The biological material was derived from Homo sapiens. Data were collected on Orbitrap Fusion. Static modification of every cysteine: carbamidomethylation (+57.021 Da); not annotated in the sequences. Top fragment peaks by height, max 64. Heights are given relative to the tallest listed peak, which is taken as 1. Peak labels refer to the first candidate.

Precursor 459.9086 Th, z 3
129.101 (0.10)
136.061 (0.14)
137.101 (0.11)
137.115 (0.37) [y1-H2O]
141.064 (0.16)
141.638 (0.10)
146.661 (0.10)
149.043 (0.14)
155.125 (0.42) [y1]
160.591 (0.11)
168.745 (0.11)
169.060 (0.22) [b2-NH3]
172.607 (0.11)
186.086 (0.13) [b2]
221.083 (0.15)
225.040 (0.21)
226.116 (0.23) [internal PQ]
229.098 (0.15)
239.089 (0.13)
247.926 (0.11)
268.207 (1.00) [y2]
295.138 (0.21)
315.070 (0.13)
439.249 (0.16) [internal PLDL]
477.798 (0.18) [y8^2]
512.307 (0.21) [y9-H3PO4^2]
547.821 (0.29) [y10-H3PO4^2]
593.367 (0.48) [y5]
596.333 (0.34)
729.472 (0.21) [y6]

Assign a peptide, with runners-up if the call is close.
- ANAS(ph)PQK(+8)PLDLK(+8) (0.99)

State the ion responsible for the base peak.
m/z 268.207, ion y2, the last 2 residues (LK), charge 1+.

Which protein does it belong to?
Nuclear receptor corepressor 2 (NCOR2, Q9Y618), residues 953 to 964.

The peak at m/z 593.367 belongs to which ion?
m/z 593.367 is due to y5, that is, the last 5 residues (PLDLK), charge 1+.